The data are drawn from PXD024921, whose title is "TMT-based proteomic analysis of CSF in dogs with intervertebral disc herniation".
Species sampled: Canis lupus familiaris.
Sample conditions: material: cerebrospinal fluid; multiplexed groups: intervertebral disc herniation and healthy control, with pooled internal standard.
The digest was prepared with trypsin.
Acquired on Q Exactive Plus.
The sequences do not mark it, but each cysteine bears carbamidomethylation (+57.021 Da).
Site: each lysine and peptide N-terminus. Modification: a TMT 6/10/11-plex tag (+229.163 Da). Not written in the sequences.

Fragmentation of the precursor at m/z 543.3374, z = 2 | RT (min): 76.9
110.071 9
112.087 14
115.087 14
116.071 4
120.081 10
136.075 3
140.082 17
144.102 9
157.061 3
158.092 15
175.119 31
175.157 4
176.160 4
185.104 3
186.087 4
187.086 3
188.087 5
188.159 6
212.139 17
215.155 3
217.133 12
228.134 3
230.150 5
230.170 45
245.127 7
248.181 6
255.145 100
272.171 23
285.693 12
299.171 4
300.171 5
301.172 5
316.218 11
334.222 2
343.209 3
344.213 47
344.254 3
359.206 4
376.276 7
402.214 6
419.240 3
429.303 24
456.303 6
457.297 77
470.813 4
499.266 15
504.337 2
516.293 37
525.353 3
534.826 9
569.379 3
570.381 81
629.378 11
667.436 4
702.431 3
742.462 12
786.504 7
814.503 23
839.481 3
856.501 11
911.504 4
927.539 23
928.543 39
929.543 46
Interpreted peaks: y1 +R 175.119 | y2 +P 272.171 | y3 +F 419.240 | y4 +P 516.293 | y5 +I 629.378 | y6 +I 742.462 | b1 +N 344.213 | b2 +I 457.297 | b3 +I 570.381 | b4 +P 667.436 | b5 +F 814.503 | y1-NH3 158.092 | y2-NH3 255.145 | y3-NH3 402.214 | y4-NH3 499.266 | a1 316.218 | a2 429.303 | a5 786.504 | parent-NH3²⁺ 534.826 | int(PF-CO) 217.133 | int(PF) 245.127 | imm. R-NH3 112.087 | imm. F 120.081 | tag ion 230.170
Interpretation: NIIPFPR
Est. probability: 0.99
Modified residues: only the fixed ones
Molecular formula: C49[13C]4H85N12[15N]O11
Explained intensity: 67%
Bonds covered: 6 of 6
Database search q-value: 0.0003
Stretches of unproven order: none